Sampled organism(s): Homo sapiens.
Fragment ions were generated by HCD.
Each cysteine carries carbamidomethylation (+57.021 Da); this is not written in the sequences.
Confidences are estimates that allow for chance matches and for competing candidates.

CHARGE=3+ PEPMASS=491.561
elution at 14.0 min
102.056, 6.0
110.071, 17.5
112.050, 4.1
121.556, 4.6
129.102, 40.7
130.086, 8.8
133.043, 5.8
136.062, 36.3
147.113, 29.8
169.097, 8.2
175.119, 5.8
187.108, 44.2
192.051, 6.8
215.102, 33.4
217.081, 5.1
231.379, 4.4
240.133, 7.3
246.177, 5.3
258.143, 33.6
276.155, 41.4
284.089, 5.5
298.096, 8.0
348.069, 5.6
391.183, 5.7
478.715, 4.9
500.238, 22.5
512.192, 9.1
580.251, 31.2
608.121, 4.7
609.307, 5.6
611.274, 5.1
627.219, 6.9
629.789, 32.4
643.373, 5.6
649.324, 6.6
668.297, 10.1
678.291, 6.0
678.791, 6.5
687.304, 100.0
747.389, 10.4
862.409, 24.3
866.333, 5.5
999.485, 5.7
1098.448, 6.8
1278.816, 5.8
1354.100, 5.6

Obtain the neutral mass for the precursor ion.
It comes to 1471.661 Da, via (m/z − 1.00728) × 3.

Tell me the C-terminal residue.
Lysine, symbol K.

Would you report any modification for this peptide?
None to report.

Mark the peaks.
* 102.056 = imm(E)
* 110.071 = imm(H)
* 129.102 = y1-H2O
* 130.086 = y1-NH3
* 133.043 = imm(C(cam))
* 147.113 = y1
* 187.108 = a2
* 215.102 = b2
* 258.143 = y2-H2O
* 276.155 = y2
* 298.096 = internal-CH
* 391.183 = y3
* 500.238 = y8^2
* 512.192 = internal-DVCH
* 580.251 = y9^2
* 629.789 = y10^2
* 678.291 = y11-H2O^2
* 678.791 = y11-NH3^2
* 687.304 = y11^2
* 747.389 = y6
* 862.409 = y7
* 999.485 = y8

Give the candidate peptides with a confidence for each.
1. VDVCHDVEKDEK [very high]

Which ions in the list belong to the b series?
b2.

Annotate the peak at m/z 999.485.
m/z 999.485 = y8; the last 8 residues (HDVEKDEK), charge 1+.